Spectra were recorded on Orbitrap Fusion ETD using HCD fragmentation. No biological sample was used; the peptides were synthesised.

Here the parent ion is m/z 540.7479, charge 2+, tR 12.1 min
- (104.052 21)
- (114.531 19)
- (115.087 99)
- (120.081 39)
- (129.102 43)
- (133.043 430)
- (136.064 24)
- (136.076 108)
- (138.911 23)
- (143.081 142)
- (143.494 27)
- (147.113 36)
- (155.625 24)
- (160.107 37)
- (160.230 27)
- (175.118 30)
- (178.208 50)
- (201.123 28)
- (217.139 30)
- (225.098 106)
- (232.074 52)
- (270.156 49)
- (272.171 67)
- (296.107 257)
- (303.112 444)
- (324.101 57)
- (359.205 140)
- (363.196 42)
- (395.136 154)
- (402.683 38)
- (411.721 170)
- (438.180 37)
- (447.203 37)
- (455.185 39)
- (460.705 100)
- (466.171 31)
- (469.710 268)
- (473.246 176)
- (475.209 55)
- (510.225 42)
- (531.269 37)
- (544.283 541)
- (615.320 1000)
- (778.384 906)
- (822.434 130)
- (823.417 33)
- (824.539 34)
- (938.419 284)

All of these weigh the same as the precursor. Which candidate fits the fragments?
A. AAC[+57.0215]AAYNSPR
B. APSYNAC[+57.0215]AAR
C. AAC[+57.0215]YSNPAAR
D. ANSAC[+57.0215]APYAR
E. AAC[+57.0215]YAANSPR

E. Compare the matched b and y ions: 9 for A, 1 for B, 8 for C, 1 for D and 12 for E.

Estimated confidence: 99%
What each peak is: 115.087 [a2], 133.043 [imm C(cam)], 136.076 [imm Y], 143.081 [b2], 175.118 [y1], 232.074 [int AC[+57.0215]], 272.171 [y2], 296.107 [int C[+57.0215]Y-28], 303.112 [b3], 324.101 [int C[+57.0215]Y], 359.205 [y3], 395.136 [int AC[+57.0215]Y], 438.180 [a4], 460.705 [y8-18^2], 466.171 [b4], 469.710 [y8^2], 473.246 [y4], 544.283 [y5], 615.320 [y6], 778.384 [y7], 938.419 [y8]